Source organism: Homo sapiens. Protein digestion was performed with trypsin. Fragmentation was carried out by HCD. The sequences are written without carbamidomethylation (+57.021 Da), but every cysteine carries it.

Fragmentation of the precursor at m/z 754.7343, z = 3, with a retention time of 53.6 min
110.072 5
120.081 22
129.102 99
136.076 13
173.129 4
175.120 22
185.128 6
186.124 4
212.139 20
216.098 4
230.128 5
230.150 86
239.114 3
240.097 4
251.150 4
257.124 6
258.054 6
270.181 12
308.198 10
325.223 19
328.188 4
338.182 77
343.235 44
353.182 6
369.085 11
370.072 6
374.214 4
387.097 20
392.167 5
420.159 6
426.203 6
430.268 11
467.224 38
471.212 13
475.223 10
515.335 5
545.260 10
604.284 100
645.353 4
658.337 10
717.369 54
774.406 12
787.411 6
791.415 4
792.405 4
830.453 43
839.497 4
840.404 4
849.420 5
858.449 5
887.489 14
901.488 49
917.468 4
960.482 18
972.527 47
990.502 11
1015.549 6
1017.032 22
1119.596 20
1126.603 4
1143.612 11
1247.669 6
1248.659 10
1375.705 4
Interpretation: TKLSSQEIQQFAALLHEYR (confidence 0.99)
Modifications: none | Molecular formula: C101H160N28O31 | Monoisotopic mass: 2261.1804 Da | Cleavages seen: 16 of 18 | Species: Homo sapiens | Neutral mass: 2261.181 Da | Residues whose order the peaks leave open: T1-K2, S5-Q6
Assigned peaks: 175.120 = y1+, 338.182 = y2+, 467.224 = y3+, 604.284 = y4+, 717.369 = y5+, 830.453 = y6+, 901.488 = y7+, 972.527 = y8+, 1119.596 = y9+, 1247.669 = y10+, 1375.705 = y11+, 960.482 = y16++, 1017.032 = y17++, 230.150 = b2+, 343.235 = b3+, 430.268 = b4+, 645.353 = b6+, 774.406 = b7+, 887.489 = b8+, 1015.549 = b9+, 1143.612 = b10+, 212.139 = b2-H2O+, 325.223 = b3-H2O+, 185.128 = internal-AL, 216.098 = internal-SQ, 251.150 = internal-LH, 257.124 = internal-QQ, 110.072 = immonium H, 120.081 = immonium F, 136.076 = immonium Y